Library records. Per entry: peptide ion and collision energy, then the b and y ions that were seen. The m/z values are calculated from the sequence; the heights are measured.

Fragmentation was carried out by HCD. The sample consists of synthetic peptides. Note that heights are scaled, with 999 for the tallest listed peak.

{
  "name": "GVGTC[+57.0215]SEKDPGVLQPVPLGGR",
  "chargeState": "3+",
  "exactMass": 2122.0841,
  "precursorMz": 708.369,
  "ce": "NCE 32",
  "peaks": [[157.097,35,"b2"],[175.119,30,"y1"],[214.119,15,"b3"],[232.140,9,"y2"],[250.153,100,"y5^2"],[289.162,38,"y3"],[348.214,35,"y7^2"],[402.246,15,"y4"],[499.299,607,"y5"],[562.229,32,"b6"],[595.356,38,"y12^2"],[598.367,33,"y6"],[695.420,999,"y7"],[823.478,122,"y8"],[934.393,15,"b9"],[936.562,63,"y9"],[955.494,12,"y18^2"],[1092.652,17,"y11"],[1187.536,25,"b12"],[1189.705,253,"y12"],[1300.620,44,"b13"],[1428.679,29,"b14"]]
}

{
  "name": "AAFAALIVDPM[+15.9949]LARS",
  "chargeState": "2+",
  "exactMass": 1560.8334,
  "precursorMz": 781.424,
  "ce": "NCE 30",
  "peaks": [[143.081,35,"b2"],[262.151,32,"y2"],[290.150,468,"b3"],[333.188,117,"y3"],[361.187,428,"b4"],[432.224,511,"b5"],[446.272,76,"y4"],[545.308,519,"b6"],[658.392,136,"b7"],[690.360,999,"y6"],[757.461,22,"b8"],[805.387,362,"y7"],[904.456,706,"y8"],[1017.540,581,"y9"],[1130.624,343,"y10"],[1201.661,175,"y11"],[1272.698,66,"y12"]]
}

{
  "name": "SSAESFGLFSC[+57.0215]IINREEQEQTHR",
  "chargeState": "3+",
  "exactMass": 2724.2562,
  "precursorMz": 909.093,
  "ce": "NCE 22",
  "peaks": [[175.071,54,"b2"],[175.119,37,"y1"],[246.108,78,"b3"],[375.151,223,"b4"],[413.226,12,"y3"],[462.183,137,"b5"],[541.284,17,"y4"],[606.789,33,"y9^2"],[609.251,88,"b6"],[663.811,81,"y10^2"],[666.273,45,"b7"],[720.353,87,"y11^2"],[776.895,40,"y12^2"],[779.357,95,"b8"],[798.385,34,"y6"],[856.910,116,"y13^2"],[900.426,480,"y14^2"],[926.425,49,"b9"],[927.428,32,"y7"],[973.961,611,"y15^2"],[1013.457,24,"b10"],[1030.503,222,"y16^2"],[1059.013,999,"y17^2"],[1132.547,429,"y18^2"],[1176.063,622,"y19^2"],[1240.585,157,"y20^2"],[1276.080,111,"b22^2"],[1276.103,111,"y21^2"]]
}

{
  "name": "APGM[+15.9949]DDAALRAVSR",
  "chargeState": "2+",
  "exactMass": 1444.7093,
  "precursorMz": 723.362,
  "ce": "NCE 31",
  "peaks": [[169.097,54,"b2"],[175.119,422,"y1"],[226.119,74,"b3"],[262.151,102,"y2"],[422.262,962,"y8^2"],[432.257,166,"y4"],[479.775,999,"y9^2"],[488.181,82,"b5"],[537.289,144,"y10^2"],[603.208,218,"b6"],[610.806,54,"y11^2"],[639.317,787,"y12^2"],[687.843,156,"y13^2"],[843.516,368,"y8"],[958.543,116,"y9"],[1073.570,50,"y10"],[1271.605,50,"b13"]]
}

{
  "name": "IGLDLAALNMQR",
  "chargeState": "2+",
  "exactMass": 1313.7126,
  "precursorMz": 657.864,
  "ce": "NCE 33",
  "peaks": [[171.113,242,"b2"],[175.119,207,"y1"],[284.197,101,"b3"],[303.178,81,"y2"],[399.224,387,"b4"],[434.218,81,"y3"],[512.308,23,"b5"],[548.261,300,"y4"],[583.345,27,"b6"],[654.382,39,"b7"],[661.345,386,"y5"],[732.382,827,"y6"],[803.419,999,"y7"],[916.503,407,"y8"],[1031.530,466,"y9"],[1144.614,51,"y10"],[1201.636,228,"y11"]]
}